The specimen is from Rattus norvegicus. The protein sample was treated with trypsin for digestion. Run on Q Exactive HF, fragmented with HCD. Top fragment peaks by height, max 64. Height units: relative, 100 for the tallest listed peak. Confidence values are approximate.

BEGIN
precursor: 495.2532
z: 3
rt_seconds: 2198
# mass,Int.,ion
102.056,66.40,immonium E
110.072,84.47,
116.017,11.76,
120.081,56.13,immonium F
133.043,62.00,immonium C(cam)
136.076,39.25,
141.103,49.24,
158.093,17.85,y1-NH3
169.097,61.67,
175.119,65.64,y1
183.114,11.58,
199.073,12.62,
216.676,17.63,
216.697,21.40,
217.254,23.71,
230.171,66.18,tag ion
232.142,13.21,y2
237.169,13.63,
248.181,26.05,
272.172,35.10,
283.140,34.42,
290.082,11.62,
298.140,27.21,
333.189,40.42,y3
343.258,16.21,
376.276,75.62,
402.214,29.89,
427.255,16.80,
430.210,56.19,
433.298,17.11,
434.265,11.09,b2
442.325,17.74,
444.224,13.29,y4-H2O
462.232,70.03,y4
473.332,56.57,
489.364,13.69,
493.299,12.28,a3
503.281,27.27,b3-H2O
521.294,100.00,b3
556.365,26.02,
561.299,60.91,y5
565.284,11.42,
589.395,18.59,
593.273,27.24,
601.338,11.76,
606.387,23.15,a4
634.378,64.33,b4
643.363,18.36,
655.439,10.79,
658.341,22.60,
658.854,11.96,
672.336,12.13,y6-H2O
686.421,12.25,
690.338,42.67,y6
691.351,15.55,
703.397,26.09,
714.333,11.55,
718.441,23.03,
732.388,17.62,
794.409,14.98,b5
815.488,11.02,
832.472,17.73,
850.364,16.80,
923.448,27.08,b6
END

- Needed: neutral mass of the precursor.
  Subtract 1.00728 from the m/z and multiply the result by 3: 1482.738 Da.

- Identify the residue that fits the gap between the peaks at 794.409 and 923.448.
  Delta = 129.039; match: glutamate (E) (residue mass 129.043).

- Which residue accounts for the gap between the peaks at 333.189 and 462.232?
  Observed difference: 129.043. Matching residue: glutamate (E). Residue mass: 129.043.

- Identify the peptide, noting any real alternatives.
  (tmt)-FGSLC(cam)EVETGR [secure]

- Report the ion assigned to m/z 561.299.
  mz=561.299; ion=y5; description=the last 5 residues (VETGR), charge 1+

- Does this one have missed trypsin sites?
  Zero.

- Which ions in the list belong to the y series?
  y1, y2, y3, y4, y5 and y6.